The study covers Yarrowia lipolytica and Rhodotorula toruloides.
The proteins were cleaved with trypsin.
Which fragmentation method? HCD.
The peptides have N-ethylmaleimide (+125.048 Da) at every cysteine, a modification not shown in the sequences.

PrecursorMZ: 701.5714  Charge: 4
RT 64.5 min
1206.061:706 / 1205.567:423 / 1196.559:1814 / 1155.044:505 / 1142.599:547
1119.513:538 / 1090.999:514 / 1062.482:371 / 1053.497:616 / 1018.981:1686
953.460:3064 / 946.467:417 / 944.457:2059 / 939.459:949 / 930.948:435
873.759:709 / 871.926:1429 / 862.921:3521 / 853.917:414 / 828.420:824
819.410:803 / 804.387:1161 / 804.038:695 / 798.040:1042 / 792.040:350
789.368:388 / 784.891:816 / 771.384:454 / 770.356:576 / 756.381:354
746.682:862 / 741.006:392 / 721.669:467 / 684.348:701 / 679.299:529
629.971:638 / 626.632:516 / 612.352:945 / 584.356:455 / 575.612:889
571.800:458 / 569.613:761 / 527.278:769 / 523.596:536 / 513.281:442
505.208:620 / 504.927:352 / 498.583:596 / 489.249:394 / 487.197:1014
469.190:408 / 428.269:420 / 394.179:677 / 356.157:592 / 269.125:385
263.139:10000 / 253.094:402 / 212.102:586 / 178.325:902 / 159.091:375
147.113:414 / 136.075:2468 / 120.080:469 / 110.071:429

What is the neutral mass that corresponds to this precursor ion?
Take the m/z, subtract 1.00728, multiply what remains by 4, and you get 2802.256 Da.

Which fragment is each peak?
263.139	y2
394.179	y3
253.094	b2
946.467	b7
1142.599	b9
571.800	b9++
684.348	b12++
756.381	b14++
784.891	b15++
523.596	b15+++
828.420	b16++
871.926	b17++
953.460	b18++
1018.981	b19++
1062.482	b20++
1090.999	b21++
1119.513	b22++
746.682	b22+++
1155.044	b23++
770.356	b23+++
1205.567	b24++
804.038	b24+++
819.410	b16-H2O++
862.921	b17-H2O++
944.457	b18-H2O++
1053.497	b20-H2O++
1196.559	b24-H2O++
110.071	Imm-H
120.080	Imm-F
136.075	Imm-Y
159.091	Imm-W
1206.061	b24++ isotope

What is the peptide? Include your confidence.
* HDWTIHRPVPAGSGGSSYMSGGATMPF, 99%

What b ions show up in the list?
b2, b7, b9, b12, b14, b15, b16, b17, b18, b19, b20, b21, b22, b23 and b24.

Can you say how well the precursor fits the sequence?
A theoretical m/z of 701.5733 puts the error at -2.8 ppm.

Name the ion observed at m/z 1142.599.
Identity of m/z 1142.599: b9 - the first 9 residues (HDWTIHRPV), charge 1+.

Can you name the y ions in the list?
y2 and y3.